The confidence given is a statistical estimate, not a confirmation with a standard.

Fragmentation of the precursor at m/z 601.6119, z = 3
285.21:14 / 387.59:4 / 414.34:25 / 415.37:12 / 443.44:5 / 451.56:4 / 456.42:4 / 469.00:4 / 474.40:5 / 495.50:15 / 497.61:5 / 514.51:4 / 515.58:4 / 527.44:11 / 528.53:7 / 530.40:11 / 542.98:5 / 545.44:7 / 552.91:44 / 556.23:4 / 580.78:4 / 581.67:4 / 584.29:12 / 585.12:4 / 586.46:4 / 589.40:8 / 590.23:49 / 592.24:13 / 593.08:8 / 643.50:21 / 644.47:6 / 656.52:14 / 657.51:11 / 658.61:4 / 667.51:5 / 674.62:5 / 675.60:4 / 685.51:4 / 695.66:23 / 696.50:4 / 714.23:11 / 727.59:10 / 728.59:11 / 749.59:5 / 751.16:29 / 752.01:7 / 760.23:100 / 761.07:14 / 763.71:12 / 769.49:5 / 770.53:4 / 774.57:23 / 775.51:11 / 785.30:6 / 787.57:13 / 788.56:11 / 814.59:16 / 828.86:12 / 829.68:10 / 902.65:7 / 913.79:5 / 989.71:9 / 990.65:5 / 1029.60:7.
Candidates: {"FHEGLTESQMIDHMK": 0.99}
Elemental formula: C77H119N21O25S2
Precursor error: +0.6 ppm
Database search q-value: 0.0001
Residues whose order the peaks leave open: G4-L5, M14-K15
Fragment ions:
285.21:14 [b(2)] / 387.59:4 [none] / 414.34:25 [b(3)] / 415.37:12 [y(3)] / 443.44:5 [none] / 451.56:4 [none] / 456.42:4 [none] / 469.00:4 [none] / 474.40:5 [none] / 495.50:15 [y(8)(2+)] / 497.61:5 [none] / 514.51:4 [none] / 515.58:4 [none] / 527.44:11 [none] / 528.53:7 [none] / 530.40:11 [y(4)] / 542.98:5 [none] / 545.44:7 [none] / 552.91:44 [y(14)(3+)] / 556.23:4 [none] / 580.78:4 [none] / 581.67:4 [none] / 584.29:12 [b(5)] / 585.12:4 [b(5) iso1] / 586.46:4 [none] / 589.40:8 [none] / 590.23:49 [none] / 592.24:13 [none] / 593.08:8 [none] / 643.50:21 [y(5)] / 644.47:6 [y(5) iso1] / 656.52:14 [none] / 657.51:11 [none] / 658.61:4 [none] / 667.51:5 [none] / 674.62:5 [none] / 675.60:4 [none] / 685.51:4 [b(6)] / 695.66:23 [y(12)(2+)] / 696.50:4 [none] / 714.23:11 [none] / 727.59:10 [none] / 728.59:11 [none] / 749.59:5 [none] / 751.16:29 [y(13)-H2O(2+)] / 752.01:7 [none] / 760.23:100 [y(13)(2+)] / 761.07:14 [none] / 763.71:12 [b(13)(2+)] / 769.49:5 [none] / 770.53:4 [none] / 774.57:23 [y(6)] / 775.51:11 [y(6) iso1] / 785.30:6 [none] / 787.57:13 [none] / 788.56:11 [none] / 814.59:16 [b(7)] / 828.86:12 [y(14)(2+) or b(14)(2+)] / 829.68:10 [none] / 902.65:7 [y(7)] / 913.79:5 [none] / 989.71:9 [y(8)] / 990.65:5 [y(8) iso1] / 1029.60:7 [b(9)].

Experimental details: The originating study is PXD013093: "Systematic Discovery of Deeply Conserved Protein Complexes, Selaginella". Material from Selaginella moellendorffii was analysed. The sample: run type: fraction series; material: green tissue; extract: native protein extract, size exclusion chromatography; fraction: SEC fraction 20. The peptides result from digestion with trypsin. The spectra were recorded on Orbitrap Fusion Lumos. Fragment m/z values are accurate only to about 0.5.